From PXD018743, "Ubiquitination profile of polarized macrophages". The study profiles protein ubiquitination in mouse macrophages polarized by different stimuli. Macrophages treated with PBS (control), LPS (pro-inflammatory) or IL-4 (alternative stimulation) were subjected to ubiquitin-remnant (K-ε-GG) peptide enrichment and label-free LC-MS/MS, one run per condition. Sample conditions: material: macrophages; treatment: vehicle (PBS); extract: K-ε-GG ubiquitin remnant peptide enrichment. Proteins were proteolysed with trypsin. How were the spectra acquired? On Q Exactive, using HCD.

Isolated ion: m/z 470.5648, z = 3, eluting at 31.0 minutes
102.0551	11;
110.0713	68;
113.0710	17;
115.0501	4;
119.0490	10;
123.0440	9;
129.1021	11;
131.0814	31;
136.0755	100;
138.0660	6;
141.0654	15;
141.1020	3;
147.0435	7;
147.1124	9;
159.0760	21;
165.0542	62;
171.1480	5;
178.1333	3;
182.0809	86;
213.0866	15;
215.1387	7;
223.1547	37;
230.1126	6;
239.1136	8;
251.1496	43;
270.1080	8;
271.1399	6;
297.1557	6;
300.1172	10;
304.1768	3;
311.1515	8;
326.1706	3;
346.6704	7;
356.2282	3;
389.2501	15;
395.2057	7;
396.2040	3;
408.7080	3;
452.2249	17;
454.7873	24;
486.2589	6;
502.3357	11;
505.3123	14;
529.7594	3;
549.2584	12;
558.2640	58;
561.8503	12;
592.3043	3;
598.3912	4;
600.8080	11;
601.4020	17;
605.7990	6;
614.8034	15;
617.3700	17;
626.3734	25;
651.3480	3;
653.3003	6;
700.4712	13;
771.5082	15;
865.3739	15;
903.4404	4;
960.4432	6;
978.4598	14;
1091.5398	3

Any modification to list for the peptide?
Yes. Present: a diglycine remnant of ubiquitin on K4.

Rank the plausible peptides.
#1 HLAK(+114.04)DHSPDLY	0.99

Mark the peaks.
m/z 110.0713: immonium H
m/z 136.0755: immonium Y
m/z 182.0809: y1
m/z 213.0866: internal-PD
m/z 223.1547: a2
m/z 251.1496: b2
m/z 300.1172: internal-SPD
m/z 304.1768: b3-18
m/z 326.1706: internal-PDL
m/z 408.7080: b6^2+
m/z 452.2249: b7^2+
m/z 549.2584: b9-18^2+
m/z 558.2640: b9^2+
m/z 605.7990: b10-18^2+
m/z 614.8034: b10^2+
m/z 903.4404: b7

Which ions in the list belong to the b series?
b2, b6, b7, b9 and b10.